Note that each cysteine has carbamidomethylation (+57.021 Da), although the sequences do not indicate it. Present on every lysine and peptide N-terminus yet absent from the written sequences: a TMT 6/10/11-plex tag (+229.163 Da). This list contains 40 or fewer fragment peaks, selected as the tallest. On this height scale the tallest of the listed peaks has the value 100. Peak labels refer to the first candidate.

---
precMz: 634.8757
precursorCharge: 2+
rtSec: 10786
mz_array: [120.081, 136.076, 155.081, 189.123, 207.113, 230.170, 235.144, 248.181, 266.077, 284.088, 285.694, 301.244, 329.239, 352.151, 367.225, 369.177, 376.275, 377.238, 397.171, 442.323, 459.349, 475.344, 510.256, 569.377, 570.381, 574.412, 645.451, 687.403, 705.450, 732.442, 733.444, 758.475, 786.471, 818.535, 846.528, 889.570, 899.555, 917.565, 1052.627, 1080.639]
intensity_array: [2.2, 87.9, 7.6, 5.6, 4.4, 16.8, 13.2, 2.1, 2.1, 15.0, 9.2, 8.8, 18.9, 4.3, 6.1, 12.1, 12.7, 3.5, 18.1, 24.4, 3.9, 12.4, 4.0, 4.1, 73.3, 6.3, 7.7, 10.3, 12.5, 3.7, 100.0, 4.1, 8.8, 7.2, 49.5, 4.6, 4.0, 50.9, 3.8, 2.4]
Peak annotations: y2 = 189.123, b1 = 329.239, b2 = 442.323, b3 = 570.381, b4 = 733.444, b5 = 846.528, b6 = 917.565, b6-H2O = 899.555, a1 = 301.244, a4 = 705.450, a5 = 818.535, a6 = 889.570, imm. Y = 136.076, whole tag = 230.170
First choice: VIQYLAYVA [0.99]
PTMs: only the fixed ones | Formula: C59[13C]4H98N11[15N]O15 | Theoretical neutral mass: 1267.7379 Da | Intensity explained: 72% | From protein: Myosin-9 (MYH9, P35579) | Protein positions: 187-195 | Organism: Homo sapiens | Termini: one end was not made by the enzyme | Residues whose order the peaks leave open: V8-A9

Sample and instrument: The biological material was derived from Homo sapiens. Conditions of this sample: material: lung tissue; clinical group: never-smoker lung adenocarcinoma without EGFR or ALK alteration; extract: tryptic peptides, high-pH reversed-phase fraction, global proteome; fraction: 23. Protein digestion was performed with trypsin. The peptide ions were fragmented by HCD; the mass spectrometer was Q Exactive.